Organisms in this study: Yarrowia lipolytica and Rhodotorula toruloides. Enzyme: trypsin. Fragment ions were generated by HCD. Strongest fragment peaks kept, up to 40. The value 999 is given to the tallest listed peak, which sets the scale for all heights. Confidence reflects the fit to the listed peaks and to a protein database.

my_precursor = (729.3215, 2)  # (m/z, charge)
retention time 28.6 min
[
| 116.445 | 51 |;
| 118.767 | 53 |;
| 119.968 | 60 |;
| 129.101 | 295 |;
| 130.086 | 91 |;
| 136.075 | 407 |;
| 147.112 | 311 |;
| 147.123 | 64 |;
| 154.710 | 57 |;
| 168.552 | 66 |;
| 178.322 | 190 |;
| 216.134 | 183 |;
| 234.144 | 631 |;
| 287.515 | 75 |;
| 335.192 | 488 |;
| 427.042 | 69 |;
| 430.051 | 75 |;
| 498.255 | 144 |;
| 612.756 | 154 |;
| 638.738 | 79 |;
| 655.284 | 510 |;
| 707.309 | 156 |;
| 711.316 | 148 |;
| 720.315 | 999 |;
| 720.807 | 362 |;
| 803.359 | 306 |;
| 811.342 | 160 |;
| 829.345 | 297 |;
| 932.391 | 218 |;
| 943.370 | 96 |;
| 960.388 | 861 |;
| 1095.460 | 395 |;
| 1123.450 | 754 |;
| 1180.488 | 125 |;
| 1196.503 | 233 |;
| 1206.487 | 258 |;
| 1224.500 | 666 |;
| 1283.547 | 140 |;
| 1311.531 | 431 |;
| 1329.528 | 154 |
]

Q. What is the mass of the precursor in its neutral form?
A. The neutral mass is 1456.628 Da, from (m/z − 1.00728) × 2.

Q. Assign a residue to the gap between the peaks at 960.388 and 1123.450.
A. The peaks are 163.062 apart, matching tyrosine (Y) with residue mass 163.063.

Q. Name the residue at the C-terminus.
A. That is lysine (K).

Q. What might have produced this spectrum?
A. RYGYDSSMYTSK - firm, 99%

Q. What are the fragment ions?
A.
parent-18^2	720.32
b8	960.39
b9	1123.45
b10	1224.50
y2	234.14
b5	655.28
y3	335.19
b11	1311.53
imm Y	136.08
a9	1095.46
parent-17^2	720.81
y1	147.11
y7	803.36
b7	829.35
y1-18	129.10
b10-18	1206.49
a10	1196.50
a8	932.39
y2-18	216.13
b7-18	811.34
b10^2	612.76
y4	498.26
y1-17	130.09

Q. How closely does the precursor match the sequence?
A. Error -0.6 ppm vs. calculated m/z 729.3219.

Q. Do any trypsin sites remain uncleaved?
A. It contains 1, located after R1.

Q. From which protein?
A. DNA-directed DNA polymerase (RHTO0S_01e10374g, A0A061AEH1, Rhodotorula toruloides), residues 262 to 273 (shared; other genes: 3).

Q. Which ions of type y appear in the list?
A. y1, y2, y3, y4 and y7.